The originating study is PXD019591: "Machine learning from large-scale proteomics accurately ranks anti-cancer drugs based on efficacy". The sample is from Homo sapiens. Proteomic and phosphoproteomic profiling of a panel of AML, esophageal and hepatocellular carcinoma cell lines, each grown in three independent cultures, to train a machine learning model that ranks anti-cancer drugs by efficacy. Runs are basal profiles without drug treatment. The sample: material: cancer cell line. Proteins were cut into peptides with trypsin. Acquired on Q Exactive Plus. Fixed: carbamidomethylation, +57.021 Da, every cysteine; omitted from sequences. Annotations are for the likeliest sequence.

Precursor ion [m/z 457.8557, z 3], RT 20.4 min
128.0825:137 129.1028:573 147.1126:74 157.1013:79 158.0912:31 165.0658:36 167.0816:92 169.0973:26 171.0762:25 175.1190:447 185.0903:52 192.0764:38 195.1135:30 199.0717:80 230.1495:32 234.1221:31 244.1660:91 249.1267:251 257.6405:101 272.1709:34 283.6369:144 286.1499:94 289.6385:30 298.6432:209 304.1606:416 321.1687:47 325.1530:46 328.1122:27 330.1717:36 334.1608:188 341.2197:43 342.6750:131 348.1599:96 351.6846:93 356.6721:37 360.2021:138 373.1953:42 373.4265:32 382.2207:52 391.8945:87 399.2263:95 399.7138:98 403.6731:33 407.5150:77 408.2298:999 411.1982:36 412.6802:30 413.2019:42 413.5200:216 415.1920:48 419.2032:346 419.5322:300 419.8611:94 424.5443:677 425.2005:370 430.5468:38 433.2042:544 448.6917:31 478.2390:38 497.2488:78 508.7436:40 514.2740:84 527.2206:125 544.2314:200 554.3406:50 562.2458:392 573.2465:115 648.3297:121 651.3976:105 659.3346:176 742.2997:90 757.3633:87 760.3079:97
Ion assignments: y1-17 158.0912, y1 175.1190, b4-17^2+ 249.1267, b4^2+ 257.6405, y2-18 286.1499, y2 304.1606, b6-98^2+ 356.6721, b3-17 382.2207, y3-18 415.1920, parent-98^3+ 425.2005, y3 433.2042, b4-17 497.2488, b4 514.2740, y4-18 544.2314, y4 562.2458, y9-98^2+ 573.2465, y6-98 760.3079
Candidates, best first:
#1 KRNDS[Phospho]EEEER: 0.99
Modifications: phosphorylation on S5
Explained intensity: 33%
Protein's organism: Homo sapiens
Stretches of unproven order: K1-D4, S5-E6